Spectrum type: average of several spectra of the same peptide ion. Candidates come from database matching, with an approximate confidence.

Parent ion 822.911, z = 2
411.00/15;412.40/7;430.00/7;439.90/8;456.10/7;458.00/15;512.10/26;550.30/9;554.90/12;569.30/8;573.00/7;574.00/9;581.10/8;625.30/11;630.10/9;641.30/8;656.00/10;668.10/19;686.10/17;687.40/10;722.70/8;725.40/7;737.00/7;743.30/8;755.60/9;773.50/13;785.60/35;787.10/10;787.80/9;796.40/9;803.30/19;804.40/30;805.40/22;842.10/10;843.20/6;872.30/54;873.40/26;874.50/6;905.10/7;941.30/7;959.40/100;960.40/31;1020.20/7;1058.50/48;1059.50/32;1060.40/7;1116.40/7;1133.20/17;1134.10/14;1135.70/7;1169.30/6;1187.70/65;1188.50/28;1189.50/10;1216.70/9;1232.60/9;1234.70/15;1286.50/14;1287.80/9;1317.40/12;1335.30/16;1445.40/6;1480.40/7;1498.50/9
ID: LSSAVEVSSC[Carbamidomethyl]ITTYK (prob. 0.99)
Modified residues: carbamidomethylation on C10
Molecular formula: C70H117N17O26S
Intensity explained: 64%
Backbone bonds with an ion: 11 of 14
Protein: Disks large-associated protein 1 (Dlgap1, P97836)
Order taken from the database: L1-S2, S3-A4, T13-Y14
Identified fragments: 959.40 = y8, 1187.70 = y10, 872.30 = y7, 1058.50 = y9, 785.60 = y6, 1059.50 = y9 isotope, 960.40 = y8 isotope, 1188.50 = y10 isotope, 512.10 = y4, 873.40 = y7 isotope, 668.10 = b7-H2O, 686.10 = b7, 1234.70 = b12, 411.00 = y3, 458.00 = b5, 1286.50 = y11, 773.50 = b8, 1317.40 = b13-H2O, 625.30 = y5, 1498.50 = b14, 569.30 = b6-H2O, 722.70 = y13(2+), 1480.40 = b14-H2O, 430.00 = a5, 941.30 = y8-H2O, 1116.40 = b11-NH3, 1020.20 = b10, 1169.30 = y10-H2O

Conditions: Sampled organism(s): Rattus norvegicus. Tandem mass spectra were obtained by CID. MS2 resolution: low (0.5 m/z tolerance).